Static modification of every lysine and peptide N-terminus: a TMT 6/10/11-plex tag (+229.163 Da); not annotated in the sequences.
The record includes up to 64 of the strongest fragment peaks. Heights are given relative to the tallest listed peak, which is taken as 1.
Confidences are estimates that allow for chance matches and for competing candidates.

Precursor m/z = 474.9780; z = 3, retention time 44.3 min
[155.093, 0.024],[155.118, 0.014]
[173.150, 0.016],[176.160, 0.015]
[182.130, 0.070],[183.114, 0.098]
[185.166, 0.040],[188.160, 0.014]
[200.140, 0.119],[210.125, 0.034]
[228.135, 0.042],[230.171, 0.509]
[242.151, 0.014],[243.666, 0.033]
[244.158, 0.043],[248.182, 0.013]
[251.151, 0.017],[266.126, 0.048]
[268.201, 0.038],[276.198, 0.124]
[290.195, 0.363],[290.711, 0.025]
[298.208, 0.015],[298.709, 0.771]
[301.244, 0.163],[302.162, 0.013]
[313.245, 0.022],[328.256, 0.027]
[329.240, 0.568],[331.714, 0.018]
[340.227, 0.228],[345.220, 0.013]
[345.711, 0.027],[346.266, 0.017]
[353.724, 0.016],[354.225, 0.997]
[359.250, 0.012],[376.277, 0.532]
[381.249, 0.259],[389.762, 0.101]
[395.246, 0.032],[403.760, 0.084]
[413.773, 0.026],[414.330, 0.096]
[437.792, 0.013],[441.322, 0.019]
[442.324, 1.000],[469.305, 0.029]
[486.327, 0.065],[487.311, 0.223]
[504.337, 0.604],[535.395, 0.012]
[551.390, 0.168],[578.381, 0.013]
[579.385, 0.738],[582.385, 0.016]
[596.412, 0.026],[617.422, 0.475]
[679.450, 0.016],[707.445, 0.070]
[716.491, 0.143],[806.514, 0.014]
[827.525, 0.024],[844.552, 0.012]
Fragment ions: internal-QV-CO 200.140; internal-QV 228.135; cleaved tag 230.171; internal-IQ 242.151; y2-NH3^2 244.158; internal-IH 251.151; internal-HQ 266.126; b3^2 290.195; a1 301.244; b1 329.240; b4-H2O^2 345.220; b4-NH3^2 345.711; b4^2 354.225; y1-NH3 359.250; y1 376.277; b5-NH3^2 395.246; b5^2 403.760; a2 414.330; b2 442.324; p-NH3^3 469.305; y2-H2O 486.327; y2-NH3 487.311; y2 504.337; a3 551.390; b3 579.385; y3 617.422; a4 679.450; b4 707.445; y4 716.491; b5 806.514; y5-NH3 827.525; y5 844.552
Best candidate: VIHQVIQK
ID confidence: confident
Monoisotopic mass: 1421.9124 Da
Error: -0.2 ppm
Matched intensity: 77%
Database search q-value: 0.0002
Order not shown by the fragments: none

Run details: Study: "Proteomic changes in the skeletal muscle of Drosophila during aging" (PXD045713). Source species: Drosophila melanogaster. Conditions of this sample: run type: fraction series; strain: w1118; material: thorax (skeletal muscle), male; mixed conditions: age 1 week and 8 weeks; fraction: 8. Enzymatic digestion was performed using trypsin. The mass spectrometer used was Orbitrap Fusion, with HCD as the fragmentation method.